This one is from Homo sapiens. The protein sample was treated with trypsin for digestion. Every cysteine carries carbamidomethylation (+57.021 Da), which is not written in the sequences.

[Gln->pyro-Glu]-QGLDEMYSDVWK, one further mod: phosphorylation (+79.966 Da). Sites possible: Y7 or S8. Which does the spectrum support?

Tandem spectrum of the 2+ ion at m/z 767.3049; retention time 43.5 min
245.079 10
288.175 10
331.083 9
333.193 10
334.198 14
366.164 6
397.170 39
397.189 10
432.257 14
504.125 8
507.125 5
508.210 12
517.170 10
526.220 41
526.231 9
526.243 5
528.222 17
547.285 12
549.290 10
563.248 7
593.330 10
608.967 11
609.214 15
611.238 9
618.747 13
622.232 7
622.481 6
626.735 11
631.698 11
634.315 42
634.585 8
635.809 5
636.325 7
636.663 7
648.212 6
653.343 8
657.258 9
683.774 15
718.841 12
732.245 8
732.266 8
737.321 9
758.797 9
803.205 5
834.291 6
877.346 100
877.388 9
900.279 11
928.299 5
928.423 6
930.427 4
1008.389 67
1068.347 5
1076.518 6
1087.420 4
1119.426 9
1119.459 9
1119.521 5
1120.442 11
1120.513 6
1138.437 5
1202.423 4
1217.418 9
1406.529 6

The ions y5 at 634.315 and b7 at 900.279 fit Y7 and not S8. The modification is located at Y7, i.e. [Gln->pyro-Glu]-QGLDEMY[Phospho]SDVWK.

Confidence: very high
Peak annotations: y2 = 333.193; b4 = 397.170; y3 = 432.257; b5-H2O = 508.210; b5 = 526.220; y4 = 547.285; y9(2+) = 626.735; y5 = 634.315; b6 = 657.258; prec-NH3(2+) = 758.797; y6 = 877.346; b7 = 900.279; y7 = 1008.389; y8-H2O = 1119.426